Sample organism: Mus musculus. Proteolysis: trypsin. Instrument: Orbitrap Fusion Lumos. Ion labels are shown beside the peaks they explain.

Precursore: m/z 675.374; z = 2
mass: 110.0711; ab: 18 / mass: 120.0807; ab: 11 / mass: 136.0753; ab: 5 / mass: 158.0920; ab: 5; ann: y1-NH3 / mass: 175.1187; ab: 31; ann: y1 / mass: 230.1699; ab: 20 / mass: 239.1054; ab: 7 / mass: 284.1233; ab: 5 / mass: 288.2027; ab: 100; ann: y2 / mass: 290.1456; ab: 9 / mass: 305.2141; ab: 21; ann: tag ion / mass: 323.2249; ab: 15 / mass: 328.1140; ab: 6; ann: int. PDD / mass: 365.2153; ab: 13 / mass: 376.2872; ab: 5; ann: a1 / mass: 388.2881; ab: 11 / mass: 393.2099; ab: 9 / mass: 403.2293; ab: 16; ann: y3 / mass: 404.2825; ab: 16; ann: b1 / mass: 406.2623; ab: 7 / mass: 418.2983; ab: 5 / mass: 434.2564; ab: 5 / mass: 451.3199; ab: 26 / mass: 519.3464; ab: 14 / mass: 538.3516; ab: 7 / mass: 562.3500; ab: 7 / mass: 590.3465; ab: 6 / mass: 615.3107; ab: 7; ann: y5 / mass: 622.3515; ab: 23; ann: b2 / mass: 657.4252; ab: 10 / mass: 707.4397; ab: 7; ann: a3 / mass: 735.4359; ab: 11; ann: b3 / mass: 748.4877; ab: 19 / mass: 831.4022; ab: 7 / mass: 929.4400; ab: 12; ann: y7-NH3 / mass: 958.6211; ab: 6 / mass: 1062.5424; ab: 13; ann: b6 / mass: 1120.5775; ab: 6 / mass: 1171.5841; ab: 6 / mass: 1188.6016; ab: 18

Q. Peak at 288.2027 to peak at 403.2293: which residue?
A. Between the peaks lies a gap of 115.0266, matching aspartate (D), for which the residue mass is 115.0269.

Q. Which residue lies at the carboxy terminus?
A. Arginine, written R.

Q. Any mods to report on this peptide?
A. Yes; a TMTpro tag on the N-terminus and dioxidation on W2.

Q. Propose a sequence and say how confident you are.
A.
* (+304.21)-VW(+31.99)IPDDLR 90%

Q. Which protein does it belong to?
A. Peroxisomal ATPase PEX1 (Pex1, Q5BL07), residues 411 to 418.

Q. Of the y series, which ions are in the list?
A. y1, y2, y3 and y5.